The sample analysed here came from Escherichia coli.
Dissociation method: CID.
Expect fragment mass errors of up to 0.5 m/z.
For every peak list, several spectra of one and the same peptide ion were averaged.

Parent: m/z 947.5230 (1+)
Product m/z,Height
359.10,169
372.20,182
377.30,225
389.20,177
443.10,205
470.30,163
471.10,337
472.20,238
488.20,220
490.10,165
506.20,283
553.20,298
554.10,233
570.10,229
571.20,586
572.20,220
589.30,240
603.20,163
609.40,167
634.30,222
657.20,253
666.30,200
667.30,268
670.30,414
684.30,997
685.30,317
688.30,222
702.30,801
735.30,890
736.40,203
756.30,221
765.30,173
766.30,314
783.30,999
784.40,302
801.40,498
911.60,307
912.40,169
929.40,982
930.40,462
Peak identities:
m/z 506.20: y4
m/z 634.30: y5
m/z 735.30: y6
m/z 571.20: b5
m/z 702.30: b6
m/z 801.40: b7
m/z 359.10: y3-H2O
m/z 488.20: y4-H2O
m/z 553.20: b5-H2O
m/z 684.30: b6-H2O
m/z 783.30: b7-H2O
m/z 929.40: parent-H2O
m/z 572.20: b5 iso1
m/z 685.30: b6-H2O iso1
m/z 736.40: y6 iso1
m/z 784.40: b7-H2O iso1
Leading candidate: VLTQEMVK (very strong)
PTMs: none | Chemical formula: C41H74N10O13S | Monoisotopic mass: 946.5158 Da | Intensity explained: 58% | Bond coverage: 6 of 7 | Protein's organism: Escherichia coli